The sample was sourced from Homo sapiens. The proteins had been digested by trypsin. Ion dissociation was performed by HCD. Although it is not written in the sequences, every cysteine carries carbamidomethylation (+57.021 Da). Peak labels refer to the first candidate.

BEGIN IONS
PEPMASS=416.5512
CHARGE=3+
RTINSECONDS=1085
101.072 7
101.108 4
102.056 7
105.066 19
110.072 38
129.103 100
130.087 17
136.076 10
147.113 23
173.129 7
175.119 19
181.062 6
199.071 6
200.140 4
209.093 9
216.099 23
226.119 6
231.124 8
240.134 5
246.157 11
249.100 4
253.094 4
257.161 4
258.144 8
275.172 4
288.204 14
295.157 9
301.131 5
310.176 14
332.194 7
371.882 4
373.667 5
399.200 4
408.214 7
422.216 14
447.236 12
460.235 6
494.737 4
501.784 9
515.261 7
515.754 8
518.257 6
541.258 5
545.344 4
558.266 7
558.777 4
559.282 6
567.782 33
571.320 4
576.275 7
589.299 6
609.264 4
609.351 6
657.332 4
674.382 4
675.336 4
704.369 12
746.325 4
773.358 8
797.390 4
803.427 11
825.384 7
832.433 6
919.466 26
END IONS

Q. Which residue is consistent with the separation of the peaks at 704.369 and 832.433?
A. The gap amounts to 128.064; the matching residue is glutamine (Q) at residue mass 128.059.

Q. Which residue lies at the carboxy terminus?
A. K, lysine.

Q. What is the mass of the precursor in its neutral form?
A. The neutral mass is 1246.632 Da, from (m/z − 1.00728) × 3.

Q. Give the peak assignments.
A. 101.072 = immonium Q; 101.108 = immonium K; 102.056 = immonium E; 110.072 = immonium H; 129.103 = y1-H2O; 130.087 = y1-NH3; 136.076 = immonium Y; 147.113 = y1; 173.129 = a2; 310.176 = y2; 447.236 = y3; 460.235 = y7^2+; 515.261 = y8-H2O^2+; 515.754 = y8-NH3^2+; 558.266 = y4-H2O; 558.777 = y9-H2O^2+; 567.782 = y9^2+; 576.275 = y4; 704.369 = y5; 832.433 = y6; 919.466 = y7

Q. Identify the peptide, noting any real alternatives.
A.
#1 ISQSQKEHYK [very high]

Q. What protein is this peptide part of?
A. Nucleolar transcription factor 1 (UBTF, P17480), residues 607 to 616.

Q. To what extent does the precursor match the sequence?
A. Calc. m/z 416.5508, error +0.9 ppm.

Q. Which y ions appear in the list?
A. y1, y2, y3, y4, y5, y6, y7 and y9.

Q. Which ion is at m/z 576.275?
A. m/z 576.275, ion y4, the last 4 residues (EHYK), charge 1+.